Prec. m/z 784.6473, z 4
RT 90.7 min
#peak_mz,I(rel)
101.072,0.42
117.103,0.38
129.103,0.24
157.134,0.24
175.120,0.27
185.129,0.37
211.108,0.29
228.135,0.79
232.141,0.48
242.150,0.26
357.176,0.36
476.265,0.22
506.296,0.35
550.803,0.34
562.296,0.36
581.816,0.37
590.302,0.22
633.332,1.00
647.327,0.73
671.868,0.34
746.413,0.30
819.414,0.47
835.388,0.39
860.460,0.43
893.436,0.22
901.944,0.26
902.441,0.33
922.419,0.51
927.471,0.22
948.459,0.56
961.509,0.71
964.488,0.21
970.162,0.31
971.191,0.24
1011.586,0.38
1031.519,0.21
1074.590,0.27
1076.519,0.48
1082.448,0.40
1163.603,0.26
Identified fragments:
mz,ion
228.135,b2+
647.327,y5+
922.419,y8+
101.072,imm. Q
1082.448,y9+
835.388,y7+
357.176,b3+
970.162,y24+++
211.108,b2-NH3+
175.120,y1+
590.302,y4+
Proposed sequence: VQEVQQVSTNKRPLWFIC[Carbamidomethyl]SGMGTQWR
Reliability: high
PTMs: carbamidomethylation on C18; Monoisotopic mass: 3134.5542 Da; Error: +1.9 ppm; Matched intensity: 31%; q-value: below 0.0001; Protein: Fatty acid synthase (Fasn, P19096); Position in protein: 479-504; Precursor neutral mass: 3134.560 Da
Probable second peptide in the scan: LDKFAAEHTIFASNTSSLQITNIANATTR [z=4] - y5+ 562.296, y6+ 633.332, y7+ 746.413, y8+ 860.460, y9+ 961.509, y10+ 1074.590

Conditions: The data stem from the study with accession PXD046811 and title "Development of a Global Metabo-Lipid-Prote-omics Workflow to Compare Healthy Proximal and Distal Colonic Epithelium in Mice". Biological source: Mus musculus. The sample was digested using trypsin. Instrument: Q Exactive HF-X, HCD.